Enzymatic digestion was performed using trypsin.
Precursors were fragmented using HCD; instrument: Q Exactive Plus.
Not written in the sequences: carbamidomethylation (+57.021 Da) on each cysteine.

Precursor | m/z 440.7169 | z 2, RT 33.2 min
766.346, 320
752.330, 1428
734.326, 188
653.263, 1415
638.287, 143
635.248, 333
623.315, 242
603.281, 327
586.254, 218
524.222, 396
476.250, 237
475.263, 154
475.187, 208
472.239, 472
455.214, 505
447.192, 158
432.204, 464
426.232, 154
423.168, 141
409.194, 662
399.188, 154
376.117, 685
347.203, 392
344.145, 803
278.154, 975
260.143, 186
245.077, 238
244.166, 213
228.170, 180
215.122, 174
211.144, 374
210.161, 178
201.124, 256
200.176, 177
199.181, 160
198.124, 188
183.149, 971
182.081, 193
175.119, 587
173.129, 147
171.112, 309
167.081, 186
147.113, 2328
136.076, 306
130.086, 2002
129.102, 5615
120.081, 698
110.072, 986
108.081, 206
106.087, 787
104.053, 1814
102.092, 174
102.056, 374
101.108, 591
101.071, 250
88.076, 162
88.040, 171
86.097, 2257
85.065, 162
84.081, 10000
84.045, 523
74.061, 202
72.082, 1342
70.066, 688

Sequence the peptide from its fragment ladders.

The precursor ion at m/z 440.7169 carries charge 2+, so its neutral mass is 879.419 Da.

y series, C-terminal end first, starting from the mass of water plus a proton (19.018):
y1 147.113: +128.095 = K
y2 278.154: +131.041 = M
y3 409.194: +131.040 = M
y4 524.222: +115.028 = D
y5 653.263: +129.041 = E
y6 752.330: +99.067 = V
Whole peptide (MH+) minus the last y ion: 128.10 = K

b series, reading in from the N-terminus, initial value a proton (1.007):
b2 228.170: +227.163 = tentatively K + V, order unknown
b4 472.239: +244.069 = tentatively D + E, or M(+15.99) + P, order unknown
b5 603.281: +131.042 = M
b6 734.326: +131.045 = M
Step from the last b ion to MH+ less water: 128.09 = K

The match is the peptide KVEDMMK. Its calculated mass is 879.419 Da.

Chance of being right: 0.99
Interpreted peaks: 72.082 V immonium | 84.045 E-H2O immonium | 84.081 K-NH3 immonium | 88.040 D immonium | 101.108 a(1) | 102.056 E immonium | 104.053 M immonium | 129.102 y(1)-H2O | 130.086 y(1)-NH3 | 147.113 y(1) | 200.176 a(2) | 210.161 b(2)-H2O | 211.144 b(2)-NH3 | 228.170 b(2) | 260.143 y(2)-H2O | 278.154 y(2) | 344.145 internal VED | 376.117 internal EDM | 409.194 y(3) | 432.204 precursor-NH3++ | 455.214 b(4)-NH3 | 472.239 b(4) | 475.187 internal VEDM | 524.222 y(4) | 586.254 b(5)-NH3 | 603.281 b(5) | 635.248 y(5)-H2O | 653.263 y(5) | 734.326 b(6) | 752.330 y(6)